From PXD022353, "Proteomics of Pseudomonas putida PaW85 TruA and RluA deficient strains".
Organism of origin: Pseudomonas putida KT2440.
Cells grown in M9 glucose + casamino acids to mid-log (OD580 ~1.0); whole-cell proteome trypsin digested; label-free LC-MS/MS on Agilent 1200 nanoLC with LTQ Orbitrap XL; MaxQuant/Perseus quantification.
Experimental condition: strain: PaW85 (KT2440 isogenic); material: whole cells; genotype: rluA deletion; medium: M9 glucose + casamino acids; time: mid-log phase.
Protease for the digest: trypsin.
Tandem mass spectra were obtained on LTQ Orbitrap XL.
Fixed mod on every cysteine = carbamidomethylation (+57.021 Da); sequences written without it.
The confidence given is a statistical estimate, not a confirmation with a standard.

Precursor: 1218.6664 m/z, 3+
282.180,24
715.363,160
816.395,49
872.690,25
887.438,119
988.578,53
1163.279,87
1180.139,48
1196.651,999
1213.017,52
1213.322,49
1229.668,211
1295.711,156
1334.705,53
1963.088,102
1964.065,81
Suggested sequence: LSVVSNKFINTMTQKPTVEQLVPLVATPDQDLK
Probability correct: 0.90
Explained intensity: 87% | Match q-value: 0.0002 | From protein: ATP synthase gamma chain (atpG, Q88BX3) | Protein positions: 168-200 | Species: Pseudomonas putida
Annotation:
- 282.180: b3-H2O
- 715.363: y6
- 816.395: y7
- 887.438: y8
- 988.578: b9
- 1180.139: b21²⁺
- 1196.651: y11
- 1229.668: b22²⁺
- 1295.711: y12
- 1334.705: b12
- 1963.088: y18